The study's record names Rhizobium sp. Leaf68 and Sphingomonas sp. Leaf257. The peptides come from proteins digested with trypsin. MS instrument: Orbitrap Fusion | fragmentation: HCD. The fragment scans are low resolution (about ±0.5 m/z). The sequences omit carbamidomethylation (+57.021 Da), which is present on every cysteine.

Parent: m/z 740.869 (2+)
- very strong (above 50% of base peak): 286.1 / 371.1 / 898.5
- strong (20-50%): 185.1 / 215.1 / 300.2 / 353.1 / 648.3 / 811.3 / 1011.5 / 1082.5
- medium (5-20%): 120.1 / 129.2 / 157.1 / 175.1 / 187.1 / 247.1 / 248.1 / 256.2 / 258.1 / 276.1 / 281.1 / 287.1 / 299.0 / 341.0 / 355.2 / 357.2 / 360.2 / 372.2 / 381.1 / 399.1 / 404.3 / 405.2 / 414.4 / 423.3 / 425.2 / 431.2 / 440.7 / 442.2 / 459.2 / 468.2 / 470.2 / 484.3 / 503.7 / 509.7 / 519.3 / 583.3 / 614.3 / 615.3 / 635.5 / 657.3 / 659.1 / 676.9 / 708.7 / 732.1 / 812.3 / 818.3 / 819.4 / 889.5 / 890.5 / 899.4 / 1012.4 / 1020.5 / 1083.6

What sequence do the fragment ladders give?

Precursor (2+) at m/z 740.869: neutral mass 1479.723 Da.

From a start of water plus a proton (19.018), the y ions read from the C-terminal end:
y1 175.1: +156.1 = R
y3 404.3: +229.2 = a gap (could be D + N, or K/Q + T, in either order)
y4 519.3: +115.0 = D
y5 648.3: +129.0 = E
y6 811.3: +163.0 = Y
y7 898.5: +87.2 = S
y8 1011.5: +113.0 = L/I
y9 1082.5: +71.0 = A
MH+ minus the last y ion: 398.2 = residues not identified by this step

b series, read from the N-terminus, starting from a proton (1.007):
b2 215.1: +214.1 = a gap (could be D + V, or L/I + T, in either order)
b3 286.1: +71.0 = A
b4 399.1: +113.0 = L/I
b5 470.2: +71.1 = A
b6 583.3: +113.1 = L/I

Together the steps give [gap 214.1]ALALSYED[gap 229.2]R, with each open stretch written as its mass. Leu and Ile weigh the same, so both are written L.

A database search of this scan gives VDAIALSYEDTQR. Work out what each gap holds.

214.1: VD, 214.095 by calculation
229.2: TQ, 229.106 by calculation
Calculated mass 1479.721 Da; observed 1479.723 Da.

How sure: high
Explained peaks: 157.1: y1-H2O, 175.1: y1, 187.1: a2, 215.1: b2, 258.1: a3, 286.1: b3, 371.1: a4, 381.1: b4-H2O, 399.1: b4, 404.3: y3, 440.7: y7-H2O²⁺, 442.2: a5, 470.2: b5, 519.3: y4, 583.3: b6, 648.3: y5, 732.1: prec-H2O²⁺, 811.3: y6, 812.3: y6+i, 898.5: y7, 899.4: y7+i, 1011.5: y8, 1012.4: y8+i, 1082.5: y9, 1083.6: y9+i